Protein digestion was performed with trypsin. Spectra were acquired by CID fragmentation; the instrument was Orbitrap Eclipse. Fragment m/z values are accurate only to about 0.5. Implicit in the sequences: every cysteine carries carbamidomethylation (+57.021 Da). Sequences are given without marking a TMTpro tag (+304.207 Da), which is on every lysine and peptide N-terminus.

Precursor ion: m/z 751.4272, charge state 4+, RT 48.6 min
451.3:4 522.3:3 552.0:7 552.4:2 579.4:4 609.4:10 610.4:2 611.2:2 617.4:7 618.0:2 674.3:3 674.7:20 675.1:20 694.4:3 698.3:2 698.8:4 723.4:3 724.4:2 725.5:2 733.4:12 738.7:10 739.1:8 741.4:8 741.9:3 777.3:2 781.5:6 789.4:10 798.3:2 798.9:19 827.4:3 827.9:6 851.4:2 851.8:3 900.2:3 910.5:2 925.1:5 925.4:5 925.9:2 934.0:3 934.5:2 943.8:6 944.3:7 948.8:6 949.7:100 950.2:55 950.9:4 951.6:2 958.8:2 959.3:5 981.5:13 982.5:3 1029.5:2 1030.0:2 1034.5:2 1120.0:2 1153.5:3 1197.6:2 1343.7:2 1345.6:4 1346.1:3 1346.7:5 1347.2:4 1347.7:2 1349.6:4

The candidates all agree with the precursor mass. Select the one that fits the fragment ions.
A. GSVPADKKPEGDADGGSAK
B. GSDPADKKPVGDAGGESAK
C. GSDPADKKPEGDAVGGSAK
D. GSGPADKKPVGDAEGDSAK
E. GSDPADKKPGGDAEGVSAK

D
b and y ions matched in the spectrum: 11 for A, 11 for B, 10 for C, 27 for D and 11 for E.

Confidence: 0.99
Peaks accounted for: 675.1 [b12+++ or y11++] | 798.9 [b16+++] | 981.5 [y7+] | 789.4 [b6+] | 609.4 [y3+] | 738.7 [y13+++] | 741.4 [b14+++] | 781.5 [y5+] | 451.3 [y1+] | 1349.6 [y11+] | 674.3 [b5+] | 522.3 [y2+] | 982.5 [y7+ isotope] | 1153.5 [y9+] | 610.4 [y3+ isotope]